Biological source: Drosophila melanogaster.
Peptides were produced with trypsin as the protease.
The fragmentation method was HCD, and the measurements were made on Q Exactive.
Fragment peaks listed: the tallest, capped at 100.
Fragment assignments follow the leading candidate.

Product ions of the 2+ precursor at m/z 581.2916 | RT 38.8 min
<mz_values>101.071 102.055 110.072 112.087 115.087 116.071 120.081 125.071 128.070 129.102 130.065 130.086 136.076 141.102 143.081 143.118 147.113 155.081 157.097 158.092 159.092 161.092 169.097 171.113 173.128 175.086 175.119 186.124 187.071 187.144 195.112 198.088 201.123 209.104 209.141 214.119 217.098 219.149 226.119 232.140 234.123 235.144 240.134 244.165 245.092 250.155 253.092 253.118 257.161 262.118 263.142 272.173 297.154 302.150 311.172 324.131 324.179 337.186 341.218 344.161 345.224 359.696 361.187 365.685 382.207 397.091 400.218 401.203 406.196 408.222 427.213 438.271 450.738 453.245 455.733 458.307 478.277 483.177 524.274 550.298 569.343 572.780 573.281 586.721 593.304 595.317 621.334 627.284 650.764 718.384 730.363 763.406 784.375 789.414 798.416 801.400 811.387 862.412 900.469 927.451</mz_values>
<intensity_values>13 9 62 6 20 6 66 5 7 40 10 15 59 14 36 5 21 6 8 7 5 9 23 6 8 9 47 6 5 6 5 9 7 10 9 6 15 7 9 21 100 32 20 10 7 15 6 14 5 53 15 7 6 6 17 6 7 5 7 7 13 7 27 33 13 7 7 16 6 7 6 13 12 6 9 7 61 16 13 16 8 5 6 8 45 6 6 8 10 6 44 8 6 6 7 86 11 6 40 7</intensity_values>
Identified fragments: y_1 +R (175.119); y_4 +GFV (478.277); y_5 +D (593.304); y_5^2 (297.154); y_6 +H (730.363); y_6^2 (365.685); y_7 +A (801.400); y_7^2 (401.203); y_8 +V (900.469); y_8^2 (450.738); y_9^2 +F (524.274); b_2 +NF (262.118); b_3 +V (361.187); y_1-NH3 (158.092); y_2-NH3 (257.161); y_7-NH3 (784.375); b_2-NH3 (245.092); b_3-NH3 (344.161); a_2 (234.123); precursor-NH3^2 (572.780); internal VA-CO (143.118); internal VA (171.113); internal AH (209.104); internal HD (253.092); internal AHD (324.131); imm H (110.072); imm R-NH3 (112.087); imm F (120.081); precursor-NH3^2 isotope (573.281)
Assignment: NFVAHDGFVR
Est. probability: 0.99
PTMs: none
Molecular formula: C53H76N16O14
Precursor error: -3.5 ppm
Share of listed intensity explained: 49%
Bonds covered: 7 of 9
Order not shown by the fragments: G7-V9